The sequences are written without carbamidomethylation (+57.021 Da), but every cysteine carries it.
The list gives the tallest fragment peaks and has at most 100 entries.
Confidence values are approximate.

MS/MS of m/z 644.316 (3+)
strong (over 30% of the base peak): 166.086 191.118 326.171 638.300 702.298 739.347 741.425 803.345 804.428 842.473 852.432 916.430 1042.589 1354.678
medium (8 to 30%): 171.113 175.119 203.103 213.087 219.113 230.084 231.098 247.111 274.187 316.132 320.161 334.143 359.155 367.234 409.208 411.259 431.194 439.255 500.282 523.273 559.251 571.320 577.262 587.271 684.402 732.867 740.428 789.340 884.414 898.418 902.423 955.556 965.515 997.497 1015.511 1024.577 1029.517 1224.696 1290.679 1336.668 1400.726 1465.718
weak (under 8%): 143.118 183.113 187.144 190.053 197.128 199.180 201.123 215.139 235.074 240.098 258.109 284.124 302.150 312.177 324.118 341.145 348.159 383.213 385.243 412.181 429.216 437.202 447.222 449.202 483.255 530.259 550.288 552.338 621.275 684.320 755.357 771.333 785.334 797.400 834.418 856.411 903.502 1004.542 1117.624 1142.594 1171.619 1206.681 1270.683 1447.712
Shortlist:
* FATEQPDLILTN(+0.98)GM(+15.99)AHR | 0.99
Modified residues: deamidation on N12 and oxidation on M14
Formula: C83H131N23O28S
Matched intensity: 51%
Backbone bonds with an ion: 13 of 16
Organism: Nitrososphaera viennensis
Observed mass: 1929.926 Da
Order not shown by the fragments: F1-A2, P6-D7, G13-M14
Annotated peaks: y1 at 175.119, a2 at 191.118, b2 at 219.113, b3-H2O at 302.150, y2 at 312.177, b3 at 320.161, int PDL at 326.171, int QPD at 341.145, int TEQ at 359.155, y3 at 383.213, b4-H2O at 431.194, int PDLI at 439.255, b4 at 449.202, y5-CH4SO at 523.273, int PDLIL at 552.338, b5-H2O at 559.251, b5 at 577.262, y5 at 587.271, y6-CH4SO at 638.300, y6 at 702.298, y13-H2O 2+ at 732.867, y7-CH4SO at 739.347, b7-H2O at 771.333, y7-H2O at 785.334, b7 at 789.340, y7 at 803.345, y8-CH4SO at 852.432, b8-H2O at 884.414, y8-H2O at 898.418, b8 at 902.423, y8 at 916.430, y9-CH4SO at 965.515, b9-H2O at 997.497, b9 at 1015.511, y9 at 1029.517, y10 at 1142.594, y12-CH4SO at 1290.679, y12-H2O at 1336.668, y12 at 1354.678, y13-NH3 at 1465.718

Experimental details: The analysed material came from Nitrososphaera viennensis EN76. Sample conditions: strain: EN76; material: membrane fraction; medium: freshwater medium with ammonium chloride and pyruvate; setting: continuous bioreactor culture; extract: n-dodecyl-beta-D-maltoside solubilised membrane proteins, gel bands. Proteolysis: trypsin. The measurements were made on Q Exactive HF. The software merged each recognised isotope cluster into one peak at charge 1.